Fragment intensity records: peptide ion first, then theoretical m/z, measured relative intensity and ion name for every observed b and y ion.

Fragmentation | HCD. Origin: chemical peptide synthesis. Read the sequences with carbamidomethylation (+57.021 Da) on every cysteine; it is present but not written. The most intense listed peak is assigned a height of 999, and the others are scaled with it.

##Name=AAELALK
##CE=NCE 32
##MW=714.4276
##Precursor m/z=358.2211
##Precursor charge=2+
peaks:
(143.081 754) b2; (147.113 324) y1; (222.663 3) y4++; (260.197 318) y2; (272.124 107) b3; (287.184 3) y5++; (322.703 44) y6++; (331.234 259) y3; (385.208 80) b4; (444.318 374) y4;
(456.245 16) b5; (569.329 16) b6; (573.361 999) y5; (644.398 531) y6
$$$$

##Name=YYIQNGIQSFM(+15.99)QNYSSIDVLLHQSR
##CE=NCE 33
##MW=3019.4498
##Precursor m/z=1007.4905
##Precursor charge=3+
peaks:
(175.119 528) y1; (262.151 176) y2; (327.134 999) b2; (377.222 101) y6++; (390.210 445) y3; (440.218 99) b3; (527.268 886) y4; (640.353 712) y5; (753.437 512) y6; (830.426 108) y14++;
(852.505 377) y7; (967.532 467) y8; (977.478 102) y16++; (1080.616 166) y9; (1167.648 303) y10; (1254.680 683) y11; (1291.127 111) y22++; (1417.743 340) y12; (1531.786 208) y13; (1806.880 107) y15
$$$$

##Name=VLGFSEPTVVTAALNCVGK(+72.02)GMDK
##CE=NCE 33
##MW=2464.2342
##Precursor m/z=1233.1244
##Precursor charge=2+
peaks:
(147.113 284) y1; (213.160 318) b2; (270.181 753) b3; (450.202 425) y4; (707.339 999) y6
$$$$

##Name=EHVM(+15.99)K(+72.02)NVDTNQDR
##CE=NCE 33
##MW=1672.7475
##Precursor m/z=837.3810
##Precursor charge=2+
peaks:
(175.119 286) y1; (267.109 999) b2; (366.177 474) b3; (513.213 92) b4; (532.247 138) y4; (633.295 463) y5; (748.322 384) y6; (772.860 87) y12++; (847.390 245) y7; (961.433 463) y8;
(1161.549 508) y9; (1308.585 328) y10; (1407.653 167) y11
$$$$